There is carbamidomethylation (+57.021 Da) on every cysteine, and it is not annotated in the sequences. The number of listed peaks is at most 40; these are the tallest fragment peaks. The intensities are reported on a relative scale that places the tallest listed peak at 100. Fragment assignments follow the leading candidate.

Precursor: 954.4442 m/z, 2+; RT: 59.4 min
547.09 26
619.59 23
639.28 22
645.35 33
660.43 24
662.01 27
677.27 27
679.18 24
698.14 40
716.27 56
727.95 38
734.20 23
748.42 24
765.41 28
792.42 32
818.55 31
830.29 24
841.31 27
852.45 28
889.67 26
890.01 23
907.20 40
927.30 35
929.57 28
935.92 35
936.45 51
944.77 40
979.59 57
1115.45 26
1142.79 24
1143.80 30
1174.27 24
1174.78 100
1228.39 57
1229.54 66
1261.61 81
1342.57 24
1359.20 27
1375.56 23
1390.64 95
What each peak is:
660.43: y6
716.27: b7-H2O
734.20: b7
818.55: y8
1174.78: y11
1261.61: y12
1390.64: y13
Proposed sequence: TETSVESPQMGTSIESPK
Probability correct: 90%
PTMs: none | Chemical formula: C78H130N20O33S | Calculated monoisotopic mass: 1906.8830 Da | Mass error: -4.8 ppm | Cleavages seen: 5 of 17 | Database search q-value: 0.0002 | Protein: Uncharacterized protein (AB1Y20_001093, A0AB34JCY3) | Protein positions: 927-944 | Species: Prymnesium parvum

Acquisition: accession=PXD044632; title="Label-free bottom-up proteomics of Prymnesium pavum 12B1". The analysed material came from Prymnesium parvum. Recorded for this sample: strain: 12B1; material: lyophilized cell pellet; extract: tryptic peptides (urea/SDS lysate). Protease for the digest: trypsin. Run on Orbitrap Fusion, fragmented with CID. Fragment m/z values are accurate only to about 0.5.